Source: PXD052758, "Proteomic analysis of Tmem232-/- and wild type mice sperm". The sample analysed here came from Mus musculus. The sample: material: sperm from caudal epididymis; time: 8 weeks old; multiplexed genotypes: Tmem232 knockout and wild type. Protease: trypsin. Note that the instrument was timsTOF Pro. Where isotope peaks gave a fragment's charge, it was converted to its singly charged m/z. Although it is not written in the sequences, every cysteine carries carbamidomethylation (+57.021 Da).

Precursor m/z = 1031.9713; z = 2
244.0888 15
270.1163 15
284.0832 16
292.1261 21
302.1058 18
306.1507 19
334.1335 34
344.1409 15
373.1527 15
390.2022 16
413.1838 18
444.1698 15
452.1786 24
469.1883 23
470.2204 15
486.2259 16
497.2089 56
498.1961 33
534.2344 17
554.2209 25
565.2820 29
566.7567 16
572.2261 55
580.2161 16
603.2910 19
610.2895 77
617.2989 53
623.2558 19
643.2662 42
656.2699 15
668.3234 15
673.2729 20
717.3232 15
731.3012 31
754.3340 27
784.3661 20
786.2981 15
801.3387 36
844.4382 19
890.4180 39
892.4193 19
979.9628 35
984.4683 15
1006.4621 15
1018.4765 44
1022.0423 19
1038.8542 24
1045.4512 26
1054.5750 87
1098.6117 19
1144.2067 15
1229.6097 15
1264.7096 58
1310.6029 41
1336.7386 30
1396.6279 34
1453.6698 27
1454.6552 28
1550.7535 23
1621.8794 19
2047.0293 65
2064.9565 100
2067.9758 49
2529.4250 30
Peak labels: a(3) at 306.1507, b(3) at 334.1335, y(4)-NH3 at 486.2259, b(4) at 497.2089, internal-YQQC at 580.2161, b(5) at 610.2895, y(5) at 617.2989, b(7) at 754.3340, y(7) at 890.4180, y(8) at 1018.4765, b(9) at 1045.4512, y(11) at 1396.6279, y(12) at 1453.6698
Call: N(deam)AFYIGSYQQCINEAQR
Probability correct: 98%
Elemental formula: C89H131N25O30S; Monoisotopic mass: 2061.9214 Da; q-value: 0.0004; Source protein: Coatomer subunit epsilon (Cope, O89079); Location: 24-40; Organism: Mus musculus; Measured neutral mass: 2061.928 Da